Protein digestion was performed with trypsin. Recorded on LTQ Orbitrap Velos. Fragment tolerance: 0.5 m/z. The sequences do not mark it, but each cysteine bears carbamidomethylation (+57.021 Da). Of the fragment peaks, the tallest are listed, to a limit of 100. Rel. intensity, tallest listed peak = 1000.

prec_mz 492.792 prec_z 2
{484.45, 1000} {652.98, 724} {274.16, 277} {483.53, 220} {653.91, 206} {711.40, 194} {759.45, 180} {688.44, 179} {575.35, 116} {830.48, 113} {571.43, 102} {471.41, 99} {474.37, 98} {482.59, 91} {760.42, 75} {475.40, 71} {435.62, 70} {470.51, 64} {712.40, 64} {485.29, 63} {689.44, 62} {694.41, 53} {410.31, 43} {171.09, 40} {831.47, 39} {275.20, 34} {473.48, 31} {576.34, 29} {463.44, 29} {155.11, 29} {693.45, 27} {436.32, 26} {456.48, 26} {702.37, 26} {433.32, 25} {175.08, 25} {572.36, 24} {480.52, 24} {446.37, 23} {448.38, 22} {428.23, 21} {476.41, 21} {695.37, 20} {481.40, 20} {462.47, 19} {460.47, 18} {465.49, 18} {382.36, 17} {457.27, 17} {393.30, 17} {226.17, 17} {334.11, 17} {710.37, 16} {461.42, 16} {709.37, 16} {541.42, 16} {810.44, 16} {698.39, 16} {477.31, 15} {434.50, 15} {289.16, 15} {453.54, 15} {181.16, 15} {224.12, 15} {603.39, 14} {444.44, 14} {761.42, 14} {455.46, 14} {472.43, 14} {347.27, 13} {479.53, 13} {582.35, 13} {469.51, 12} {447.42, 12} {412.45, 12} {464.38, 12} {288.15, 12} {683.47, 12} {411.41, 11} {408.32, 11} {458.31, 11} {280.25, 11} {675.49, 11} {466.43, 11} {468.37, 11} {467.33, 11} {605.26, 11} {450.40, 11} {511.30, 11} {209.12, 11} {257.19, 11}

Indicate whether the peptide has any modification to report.
Yes. Reportable: an acetaldehyde adduct on the N-terminus.

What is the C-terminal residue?
That is arginine (R).

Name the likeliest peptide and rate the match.
* (+26)-KAAITAEVR: probable, 90%

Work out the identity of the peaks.
274.16  y2
711.40  b7
759.45  y7
688.44  y6
575.35  y5
830.48  y8
474.37  y4
760.42  y7 M+1
712.40  b7 M+1
689.44  y6 M+1
694.41  b7-NH3
410.31  b4
831.47  y8 M+1
576.34  y5 M+1
155.11  b1
693.45  b7-H2O
175.08  y1
695.37  b7-NH3 M+1
411.41  b4 M+1

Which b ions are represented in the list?
b1, b4 and b7.

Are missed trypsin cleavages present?
1, C-terminal to K1.

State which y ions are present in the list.
y1, y2, y4, y5, y6, y7 and y8.